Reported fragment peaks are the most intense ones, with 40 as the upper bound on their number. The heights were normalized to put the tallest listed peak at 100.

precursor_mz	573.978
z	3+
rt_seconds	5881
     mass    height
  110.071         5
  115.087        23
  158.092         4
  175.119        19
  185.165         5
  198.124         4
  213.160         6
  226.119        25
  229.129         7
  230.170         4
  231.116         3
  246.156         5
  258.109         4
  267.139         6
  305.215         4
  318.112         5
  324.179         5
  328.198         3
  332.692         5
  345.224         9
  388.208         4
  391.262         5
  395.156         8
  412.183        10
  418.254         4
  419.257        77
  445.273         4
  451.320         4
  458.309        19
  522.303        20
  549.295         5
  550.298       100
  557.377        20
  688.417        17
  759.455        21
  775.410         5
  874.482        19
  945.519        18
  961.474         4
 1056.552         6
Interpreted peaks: 175.119 = y1+ +R, 246.156 = y2+ +A, 345.224 = y3+ +V, 458.309 = y4+ +L, 557.377 = y5+ +V, 688.417 = y6+ +M, 759.455 = y7+ +A, 874.482 = y8+ +D, 945.519 = y9+ +A, 419.257 = b1+ +(tmtpro)-N, 550.298 = b2+ +M, 775.410 = b4+ +PQ, 961.474 = b6+ +AD, 158.092 = y1-NH3+, 229.129 = y2-NH3+, 328.198 = y3-NH3+, 1056.552 = y10-NH3+, 391.262 = a1+, 522.303 = a2+, 185.165 = internal VL-CO, 198.124 = internal PQ-CO, 213.160 = internal VL, 226.119 = internal PQ, 231.116 = internal MV, 258.109 = internal ADA, 318.112 = internal DAM, 412.183 = internal PQAD, 305.215 = cleaved tag
Ranking:
  (tmtpro)-NMPQADAMVLVAR: 0.99
Chemical formula: C67[13C]7H127N19[15N]2O21S2 | Calculated monoisotopic mass: 1718.9132 Da | Matched intensity: 85% | Bond coverage: 11 of 12 | Species: Homo sapiens | Measured neutral mass: 1718.912 Da | Residues whose order the peaks leave open: P3-Q4

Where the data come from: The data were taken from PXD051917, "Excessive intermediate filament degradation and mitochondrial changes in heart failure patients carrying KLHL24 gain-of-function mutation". Taxonomy: Homo sapiens. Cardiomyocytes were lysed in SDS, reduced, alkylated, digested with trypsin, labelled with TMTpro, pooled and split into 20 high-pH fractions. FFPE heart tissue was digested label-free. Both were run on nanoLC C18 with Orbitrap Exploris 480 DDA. The digest was prepared with trypsin. Fragment spectra were generated by HCD and measured on Orbitrap Exploris 480.